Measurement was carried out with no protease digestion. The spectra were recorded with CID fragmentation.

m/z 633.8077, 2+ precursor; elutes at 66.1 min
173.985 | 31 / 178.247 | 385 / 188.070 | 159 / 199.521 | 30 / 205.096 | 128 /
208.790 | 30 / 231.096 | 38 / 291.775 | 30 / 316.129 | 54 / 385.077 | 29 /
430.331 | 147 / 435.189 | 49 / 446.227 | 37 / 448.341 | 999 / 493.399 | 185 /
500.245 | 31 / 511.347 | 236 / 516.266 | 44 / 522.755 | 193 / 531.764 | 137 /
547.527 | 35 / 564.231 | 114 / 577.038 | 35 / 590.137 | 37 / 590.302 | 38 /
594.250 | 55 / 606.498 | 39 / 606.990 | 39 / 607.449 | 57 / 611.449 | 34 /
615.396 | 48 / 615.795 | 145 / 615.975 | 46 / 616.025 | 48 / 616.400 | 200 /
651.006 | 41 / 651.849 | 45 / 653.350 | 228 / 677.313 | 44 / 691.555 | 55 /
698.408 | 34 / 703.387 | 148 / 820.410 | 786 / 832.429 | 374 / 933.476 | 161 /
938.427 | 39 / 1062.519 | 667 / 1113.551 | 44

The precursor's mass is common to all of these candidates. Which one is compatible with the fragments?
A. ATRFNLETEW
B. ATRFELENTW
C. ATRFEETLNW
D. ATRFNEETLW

A, namely ATRFNLETEW. Matched b and y ions by option: 11 for A, 4 for B, 4 for C and 6 for D.

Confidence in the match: 0.99
Peak annotations:
205.096,y1
435.189,y3
564.231,y4
677.313,y5
938.427,y7
590.302,b5
703.387,b6
832.429,b7
933.476,b8
1062.519,b9
531.764,b9++
316.129,y2-H2O
522.755,b9-H2O++